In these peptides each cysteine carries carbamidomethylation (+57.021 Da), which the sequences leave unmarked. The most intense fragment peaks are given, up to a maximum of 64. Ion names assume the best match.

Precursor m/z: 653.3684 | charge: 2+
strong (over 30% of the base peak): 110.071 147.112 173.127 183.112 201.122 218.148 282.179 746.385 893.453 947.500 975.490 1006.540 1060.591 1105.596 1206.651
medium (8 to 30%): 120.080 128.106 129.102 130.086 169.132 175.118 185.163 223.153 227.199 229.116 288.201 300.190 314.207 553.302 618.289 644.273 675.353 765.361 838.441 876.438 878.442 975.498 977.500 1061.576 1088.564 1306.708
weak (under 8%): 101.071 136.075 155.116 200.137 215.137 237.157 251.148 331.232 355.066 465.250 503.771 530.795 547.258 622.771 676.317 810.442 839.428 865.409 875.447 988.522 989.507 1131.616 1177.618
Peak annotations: y1 at 175.118 | y7 at 893.453 | y8 at 1006.540 | y8++ at 503.771 | y9 at 1105.596 | y9++ at 553.302 | b2 at 201.122 | b3 at 300.190 | b10 at 1131.616 | y7-H2O at 875.447 | y8-H2O at 988.522 | y8-NH3 at 989.507 | b2-H2O at 183.112 | b3-H2O at 282.179 | a2 at 173.127 | int VLT at 314.207
Possible sequences:
#1 TVVLTSRSTWR (0.90)
Error: +1.7 ppm
Explained intensity: 39%
Backbone bonds with an ion: 4 of 10
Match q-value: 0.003
Protein match: T-lymphocyte activation antigen CD86 (Cd86, A6IRC2)
Protein positions: 249-259
Neutral mass: 1304.722 Da

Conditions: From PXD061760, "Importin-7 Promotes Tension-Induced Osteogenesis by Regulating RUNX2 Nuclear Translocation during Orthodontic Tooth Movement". The specimen is from Rattus norvegicus. Enzymatic digestion was performed using trypsin. Acquired on Q Exactive. Fragment m/z values are singly charged equivalents where a charge could be assigned, and as recorded otherwise.